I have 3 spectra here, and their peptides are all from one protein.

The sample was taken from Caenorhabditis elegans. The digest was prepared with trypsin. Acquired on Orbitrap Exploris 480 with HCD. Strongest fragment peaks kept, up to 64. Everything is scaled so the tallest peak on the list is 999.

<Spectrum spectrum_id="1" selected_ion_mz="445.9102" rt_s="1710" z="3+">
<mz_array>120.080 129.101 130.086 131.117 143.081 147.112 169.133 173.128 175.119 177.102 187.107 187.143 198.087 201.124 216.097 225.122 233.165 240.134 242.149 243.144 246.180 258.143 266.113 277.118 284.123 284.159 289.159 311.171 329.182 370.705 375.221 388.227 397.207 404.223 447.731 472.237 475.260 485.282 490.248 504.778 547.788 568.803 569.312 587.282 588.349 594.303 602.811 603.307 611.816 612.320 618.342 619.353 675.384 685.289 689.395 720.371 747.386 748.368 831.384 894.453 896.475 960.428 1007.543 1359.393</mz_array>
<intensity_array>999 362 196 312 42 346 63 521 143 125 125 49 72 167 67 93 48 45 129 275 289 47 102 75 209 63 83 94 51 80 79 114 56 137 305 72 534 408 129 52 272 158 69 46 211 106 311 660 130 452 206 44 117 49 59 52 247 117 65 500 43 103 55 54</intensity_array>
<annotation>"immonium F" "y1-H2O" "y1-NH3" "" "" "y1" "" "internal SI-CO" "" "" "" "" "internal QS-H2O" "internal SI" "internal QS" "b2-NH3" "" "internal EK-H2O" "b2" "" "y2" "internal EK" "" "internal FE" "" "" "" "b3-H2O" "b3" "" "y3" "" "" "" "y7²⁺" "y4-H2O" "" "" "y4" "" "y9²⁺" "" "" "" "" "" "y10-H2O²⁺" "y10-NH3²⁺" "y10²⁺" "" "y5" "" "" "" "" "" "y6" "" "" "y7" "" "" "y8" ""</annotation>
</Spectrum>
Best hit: IQSIFEKDEVK (0.99)

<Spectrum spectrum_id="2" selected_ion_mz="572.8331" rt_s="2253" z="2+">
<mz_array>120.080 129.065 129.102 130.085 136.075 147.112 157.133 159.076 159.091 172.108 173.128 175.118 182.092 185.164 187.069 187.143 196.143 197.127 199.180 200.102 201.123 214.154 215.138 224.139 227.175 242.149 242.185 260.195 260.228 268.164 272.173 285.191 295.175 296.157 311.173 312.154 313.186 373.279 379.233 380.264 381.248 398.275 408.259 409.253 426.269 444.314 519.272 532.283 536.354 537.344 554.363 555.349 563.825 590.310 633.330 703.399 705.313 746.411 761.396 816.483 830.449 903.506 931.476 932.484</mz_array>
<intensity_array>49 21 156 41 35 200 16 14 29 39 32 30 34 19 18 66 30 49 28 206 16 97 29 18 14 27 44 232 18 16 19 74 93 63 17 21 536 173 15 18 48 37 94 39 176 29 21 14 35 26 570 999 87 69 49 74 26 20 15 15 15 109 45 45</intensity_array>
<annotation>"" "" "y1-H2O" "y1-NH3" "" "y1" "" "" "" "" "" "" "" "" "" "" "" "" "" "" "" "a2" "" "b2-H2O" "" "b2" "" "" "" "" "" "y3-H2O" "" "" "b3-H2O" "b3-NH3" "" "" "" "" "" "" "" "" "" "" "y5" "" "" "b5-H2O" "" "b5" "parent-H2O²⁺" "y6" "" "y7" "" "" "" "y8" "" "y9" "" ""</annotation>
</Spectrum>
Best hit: QISLLASEGVK (0.99)

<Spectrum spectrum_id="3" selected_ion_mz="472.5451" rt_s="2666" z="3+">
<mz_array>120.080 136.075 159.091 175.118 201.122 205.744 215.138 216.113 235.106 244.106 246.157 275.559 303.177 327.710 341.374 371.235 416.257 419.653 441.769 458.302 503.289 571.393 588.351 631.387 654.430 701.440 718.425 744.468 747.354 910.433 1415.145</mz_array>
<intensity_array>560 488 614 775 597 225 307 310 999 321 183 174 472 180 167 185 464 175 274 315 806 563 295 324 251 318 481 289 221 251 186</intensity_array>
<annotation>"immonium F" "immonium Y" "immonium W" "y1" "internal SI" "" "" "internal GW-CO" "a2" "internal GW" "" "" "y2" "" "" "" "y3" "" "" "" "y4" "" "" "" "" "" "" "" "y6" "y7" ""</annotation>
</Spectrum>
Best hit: DFGWYDESIQR (0.99)

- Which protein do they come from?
  Probable arginine--tRNA ligase, cytoplasmic (rars-1, Q19825).

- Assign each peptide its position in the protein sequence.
  QISLLASEGVK (227-237), DFGWYDESIQR (479-489), IQSIFEKDEVK (595-605).

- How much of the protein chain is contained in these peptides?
  33 of 713 residues (5%).